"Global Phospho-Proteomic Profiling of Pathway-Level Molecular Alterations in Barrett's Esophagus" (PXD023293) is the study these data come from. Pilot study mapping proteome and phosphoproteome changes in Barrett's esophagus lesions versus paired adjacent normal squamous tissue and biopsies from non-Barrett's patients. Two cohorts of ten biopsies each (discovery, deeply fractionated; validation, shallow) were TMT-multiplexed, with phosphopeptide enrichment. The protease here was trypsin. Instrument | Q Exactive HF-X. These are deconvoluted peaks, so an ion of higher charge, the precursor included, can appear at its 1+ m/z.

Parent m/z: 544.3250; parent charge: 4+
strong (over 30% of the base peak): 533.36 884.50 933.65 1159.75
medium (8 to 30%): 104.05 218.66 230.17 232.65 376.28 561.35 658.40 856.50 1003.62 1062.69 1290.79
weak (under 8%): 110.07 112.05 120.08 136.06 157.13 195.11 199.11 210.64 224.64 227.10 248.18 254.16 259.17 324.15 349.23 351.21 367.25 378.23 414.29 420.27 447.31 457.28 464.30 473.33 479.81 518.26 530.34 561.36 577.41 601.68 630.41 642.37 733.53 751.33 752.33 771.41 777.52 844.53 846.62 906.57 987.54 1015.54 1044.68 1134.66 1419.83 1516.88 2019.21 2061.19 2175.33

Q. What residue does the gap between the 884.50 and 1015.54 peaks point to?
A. The step is 131.04; methionine (M) has residue mass 131.04 and matches it.

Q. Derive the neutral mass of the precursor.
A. Using (m/z − 1.00728) × 4, the mass is 2173.271 Da.

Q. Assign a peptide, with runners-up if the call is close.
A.
* LPRPPPPEMPESLK(tmt)K(tmt) | 99%

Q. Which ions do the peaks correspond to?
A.
y1 +K(tmt)	376.28
y2 +K(tmt)	733.53
y3 +L	846.62
y4 +S	933.65
y5 +E	1062.69
y6 +P	1159.75
y7 +M	1290.79
y8 +E	1419.83
y9 +P	1516.88
y14	2061.19
b3 +LPR	367.25
b4 +P	464.30
b4^2	232.65
b5 +P	561.35
b6 +P	658.40
b7^2 +P	378.23
b8 +E	884.50
b9 +M	1015.54
y5-H2O	1044.68
b3-H2O	349.23
a5	533.36
a6	630.41
a8	856.50
a9	987.54
int(PP)	195.11
int(PE-CO)	199.11
int(PE)	227.10
int(PR)	254.16
int(PPE)	324.15
int(PRP)	351.21
int(PPPPE)	518.26
int(PRPPPP)	642.37
imm(M)	104.05
tag ion	230.17

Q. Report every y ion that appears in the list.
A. y1, y2, y3, y4, y5, y6, y7, y8, y9 and y14.

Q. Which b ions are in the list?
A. b3, b4, b5, b6, b7, b8 and b9.

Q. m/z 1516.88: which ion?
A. The ion observed at m/z 1516.88 is y9. It represents the last 9 residues (PEMPESLKK), charge 1+.

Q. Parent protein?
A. Solute carrier family 25 member 3 (SLC25A3, Q00325), residues 342 to 356.